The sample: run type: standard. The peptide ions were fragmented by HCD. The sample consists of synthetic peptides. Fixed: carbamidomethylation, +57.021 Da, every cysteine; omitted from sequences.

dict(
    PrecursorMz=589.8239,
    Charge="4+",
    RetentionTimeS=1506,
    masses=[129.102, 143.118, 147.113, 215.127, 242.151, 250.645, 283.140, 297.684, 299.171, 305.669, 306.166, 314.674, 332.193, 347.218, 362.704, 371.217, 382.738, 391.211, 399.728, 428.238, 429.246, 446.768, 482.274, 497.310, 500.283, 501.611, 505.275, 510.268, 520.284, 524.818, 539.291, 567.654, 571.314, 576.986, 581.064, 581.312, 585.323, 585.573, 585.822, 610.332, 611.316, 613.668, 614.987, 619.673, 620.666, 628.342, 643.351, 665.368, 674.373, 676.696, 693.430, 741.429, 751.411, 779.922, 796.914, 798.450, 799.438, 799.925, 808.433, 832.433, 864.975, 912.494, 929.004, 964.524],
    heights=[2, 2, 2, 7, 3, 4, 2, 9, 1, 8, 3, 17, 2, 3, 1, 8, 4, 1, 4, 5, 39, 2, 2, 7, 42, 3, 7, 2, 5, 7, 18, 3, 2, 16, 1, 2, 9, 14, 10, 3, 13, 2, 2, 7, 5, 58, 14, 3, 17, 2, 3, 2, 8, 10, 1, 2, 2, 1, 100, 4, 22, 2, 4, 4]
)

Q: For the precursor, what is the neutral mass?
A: M = (m/z − 1.00728) × 4 = 2355.266 Da.

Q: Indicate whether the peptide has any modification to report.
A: No.

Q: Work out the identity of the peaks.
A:
| m/z | ion |
|---|---|
| 129.102 | y1-H2O |
| 147.113 | y1 |
| 215.127 | y4++ |
| 242.151 | int. LQ |
| 250.645 | y5++ |
| 283.140 | int. PGQ |
| 297.684 | b6++ |
| 299.171 | int. VAQ |
| 314.674 | y6++ |
| 332.193 | y3 |
| 347.218 | b7++ |
| 362.704 | y7-NH3++ |
| 371.217 | y7++ |
| 382.738 | b8++ |
| 391.211 | y8-NH3++ |
| 399.728 | y8++ |
| 428.238 | y9++ |
| 429.246 | y4 |
| 446.768 | b9++ |
| 482.274 | b14+++ |
| 497.310 | b5 |
| 500.283 | y5 |
| 505.275 | y11++ |
| 510.268 | int. PGGGLQ |
| 520.284 | b16+++ |
| 524.818 | b10++ |
| 539.291 | b17+++ |
| 576.986 | b18+++ |
| 585.323 | parent-H2O++++ |
| 585.573 | parent-NH3++++ |
| 585.822 | parent-NH3++++ M+1 |
| 611.316 | y6-NH3 |
| 619.673 | b19+++ |
| 620.666 | y19+++ |
| 628.342 | y6 |
| 643.351 | b20+++ |
| 665.368 | b13-H2O++ |
| 674.373 | b13++ |
| 676.696 | y21+++ |
| 693.430 | b7 |
| 741.429 | y7 |
| 751.411 | b15++ |
| 779.922 | b16++ |
| 796.914 | y16++ |
| 798.450 | y8 |
| 799.925 | b17-NH3++ |
| 808.433 | b17++ |
| 832.433 | y17++ |
| 864.975 | b18++ |
| 912.494 | y10 |
| 929.004 | b19++ |
| 964.524 | b20++ |

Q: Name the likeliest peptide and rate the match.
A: KSLPAPVAQRPDSPGGGLQAPGQK (secure, 99%)

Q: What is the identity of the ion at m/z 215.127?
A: The ion observed at m/z 215.127 is y4++. It represents the last 4 residues (PGQK), charge 2+.